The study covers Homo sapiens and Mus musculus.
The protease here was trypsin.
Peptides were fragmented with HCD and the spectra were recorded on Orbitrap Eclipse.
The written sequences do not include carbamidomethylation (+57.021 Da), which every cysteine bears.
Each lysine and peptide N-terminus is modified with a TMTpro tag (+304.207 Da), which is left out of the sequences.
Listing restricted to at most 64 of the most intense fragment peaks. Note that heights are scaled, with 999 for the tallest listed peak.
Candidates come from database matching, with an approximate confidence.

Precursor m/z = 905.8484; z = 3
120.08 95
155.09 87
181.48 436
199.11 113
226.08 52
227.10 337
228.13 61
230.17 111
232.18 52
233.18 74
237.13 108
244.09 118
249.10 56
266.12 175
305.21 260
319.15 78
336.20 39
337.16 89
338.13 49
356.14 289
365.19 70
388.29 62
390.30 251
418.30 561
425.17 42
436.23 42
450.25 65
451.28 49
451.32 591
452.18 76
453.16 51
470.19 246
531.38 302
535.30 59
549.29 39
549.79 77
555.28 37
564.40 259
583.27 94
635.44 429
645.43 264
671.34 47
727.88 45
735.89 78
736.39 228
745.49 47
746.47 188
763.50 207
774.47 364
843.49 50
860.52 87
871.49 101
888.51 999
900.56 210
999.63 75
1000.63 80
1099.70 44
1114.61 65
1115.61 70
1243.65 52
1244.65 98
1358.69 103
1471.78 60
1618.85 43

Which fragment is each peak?
451.32 (y1 +K) | 564.40 (y2 +I) | 635.44 (y3 +A) | 763.50 (y4 +Q) | 900.56 (y5 +H) | 999.63 (y6 +V) | 418.30 (b1 +I) | 531.38 (b2 +L) | 645.43 (b3 +N) | 774.47 (b4 +E) | 888.51 (b5 +N) | 1114.61 (b7 +PE) | 1243.65 (b8 +E) | 745.49 (y4-18) | 746.47 (y4-17) | 871.49 (b5-17) | 390.30 (a1) | 860.52 (a5) | 199.11 (internal PE-28) | 226.08 (internal NE-18) | 227.10 (internal PE) | 228.13 (internal LN) | 237.13 (internal VH) | 244.09 (internal NE) | 266.12 (internal HQ) | 336.20 (internal VVH) | 337.16 (internal HQA) | 338.13 (internal PEE-18) | 356.14 (internal PEE) | 365.19 (internal VHQ) | 436.23 (internal VHQA) | 450.25 (internal HQAI) | 470.19 (internal ENPE) | 583.27 (internal PEENL) | 120.08 (imm. F) | 305.21 (whole tag) | 1000.63 (y6 13C) | 1115.61 (b7 13C)

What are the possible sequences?
ILNENPEENLFVVHQAIK, 0.99

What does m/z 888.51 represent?
At m/z 888.51 the ion is b5, which denotes the first 5 residues (ILNEN), charge 1+.

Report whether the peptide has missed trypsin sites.
Missed cleavages: none.